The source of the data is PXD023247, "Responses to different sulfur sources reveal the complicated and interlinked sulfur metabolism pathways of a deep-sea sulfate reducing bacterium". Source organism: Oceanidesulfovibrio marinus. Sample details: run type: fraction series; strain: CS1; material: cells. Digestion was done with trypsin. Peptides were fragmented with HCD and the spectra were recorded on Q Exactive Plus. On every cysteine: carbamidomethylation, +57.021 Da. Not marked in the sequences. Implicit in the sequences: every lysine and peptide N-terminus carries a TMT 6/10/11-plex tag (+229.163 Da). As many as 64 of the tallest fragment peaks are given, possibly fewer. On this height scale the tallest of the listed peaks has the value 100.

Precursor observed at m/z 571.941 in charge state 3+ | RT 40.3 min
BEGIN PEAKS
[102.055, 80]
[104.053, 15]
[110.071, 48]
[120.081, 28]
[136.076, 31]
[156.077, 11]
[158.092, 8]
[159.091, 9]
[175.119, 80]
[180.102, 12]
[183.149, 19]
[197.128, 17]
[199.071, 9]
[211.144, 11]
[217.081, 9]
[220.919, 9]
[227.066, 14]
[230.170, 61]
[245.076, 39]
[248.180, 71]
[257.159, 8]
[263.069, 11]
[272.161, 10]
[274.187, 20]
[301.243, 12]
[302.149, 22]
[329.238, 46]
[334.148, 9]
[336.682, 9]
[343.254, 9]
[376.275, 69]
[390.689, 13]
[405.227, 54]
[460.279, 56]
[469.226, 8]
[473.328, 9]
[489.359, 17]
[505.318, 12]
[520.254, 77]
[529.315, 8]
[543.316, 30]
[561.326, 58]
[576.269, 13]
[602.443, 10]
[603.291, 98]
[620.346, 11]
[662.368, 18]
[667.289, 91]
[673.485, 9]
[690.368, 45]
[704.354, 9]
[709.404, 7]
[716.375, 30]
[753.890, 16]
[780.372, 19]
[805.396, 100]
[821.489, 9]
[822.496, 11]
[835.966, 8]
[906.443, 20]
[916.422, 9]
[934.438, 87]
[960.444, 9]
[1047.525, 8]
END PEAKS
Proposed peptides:
#1 VMTEDEIM[+15.9949]DMVR (0.99)
Molecular formula: C67[13C]4H121N16[15N]O25S3
Theoretical neutral mass: 1712.7986 Da
Intensity explained: 69%
Backbone bonds with an ion: 11 of 11
Source protein: Transcriptional regulator (DQK91_08615, A0A6P1ZHX4)
Position in protein: 20-31
Species: Oceanidesulfovibrio marinus
Precursor neutral mass: 1712.801 Da
Marked peaks: b5 = 805.396 | y5-CH4SO = 603.291 | y5 = 667.289 | b6 = 934.438 | imm. E = 102.055 | y1 = 175.119 | y4 = 520.254 | tag ion = 230.170 | b3 = 561.326 | b2 = 460.279 | y3 = 405.227 | b1 = 329.238 | b4 = 690.368 | int(ED) = 245.076 | y6-CH4SO = 716.375 | b3-H2O = 543.316 | y5-CH4SO 2+ = 302.149 | a6 = 906.443 | y2 = 274.187 | y6 = 780.372 | imm. M = 104.053 | int(ED-H2O) = 227.066 | y6 2+ = 390.689 | a1 = 301.243 | int(M[+15.9949]D) = 263.069 | y8-CH4SO = 960.444 | int(ED-CO) = 217.081 | b6-H2O = 916.422 | y5 2+ = 334.148 | y1-NH3 = 158.092 | y2-NH3 = 257.159 | b7 = 1047.525